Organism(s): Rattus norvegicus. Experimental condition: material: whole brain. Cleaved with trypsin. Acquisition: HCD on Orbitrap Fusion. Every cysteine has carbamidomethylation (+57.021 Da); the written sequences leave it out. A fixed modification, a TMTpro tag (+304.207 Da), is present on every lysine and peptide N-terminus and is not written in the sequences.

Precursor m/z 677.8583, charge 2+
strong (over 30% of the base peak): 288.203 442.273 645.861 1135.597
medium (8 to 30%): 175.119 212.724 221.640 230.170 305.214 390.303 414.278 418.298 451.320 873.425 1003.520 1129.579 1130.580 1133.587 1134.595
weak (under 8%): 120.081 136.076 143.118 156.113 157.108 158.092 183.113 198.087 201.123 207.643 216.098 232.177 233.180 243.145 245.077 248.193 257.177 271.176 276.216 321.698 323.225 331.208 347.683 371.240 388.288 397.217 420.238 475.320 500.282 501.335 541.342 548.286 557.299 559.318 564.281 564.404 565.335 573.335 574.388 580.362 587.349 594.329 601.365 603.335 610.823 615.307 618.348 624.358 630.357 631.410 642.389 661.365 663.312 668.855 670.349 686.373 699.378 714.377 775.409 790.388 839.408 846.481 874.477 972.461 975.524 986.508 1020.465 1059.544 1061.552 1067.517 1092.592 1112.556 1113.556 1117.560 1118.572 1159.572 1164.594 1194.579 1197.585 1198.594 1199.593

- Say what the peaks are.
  [(175.12, "y1 +R"), (288.20, "y2 +I"), (573.34, "y5 +GVE"), (630.36, "y6 +G"), (790.39, "y7 +C"), (418.30, "b1 +L"), (565.34, "b2 +M[Oxidation]"), (839.41, "b5 +CGG"), (1067.52, "b7 +VE"), (157.11, "y1-H2O"), (158.09, "y1-NH3"), (271.18, "y2-NH3"), (873.43, "y8-CH4SO"), (501.34, "b2-CH4SO"), (661.37, "b3-CH4SO"), (775.41, "b5-CH4SO"), (874.48, "b6-CH4SO"), (1003.52, "b7-CH4SO"), (390.30, "a1"), (645.86, "precursor-CH4SO++"), (668.86, "precursor-H2O++"), (305.21, "cleaved tag")]

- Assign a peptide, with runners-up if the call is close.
  LM[Oxidation]CGGVEIR
P(correct): 0.99
Other contenders: none found

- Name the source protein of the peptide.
  Synaptojanin-1 (Synj1, Q62910), residues 182 to 190.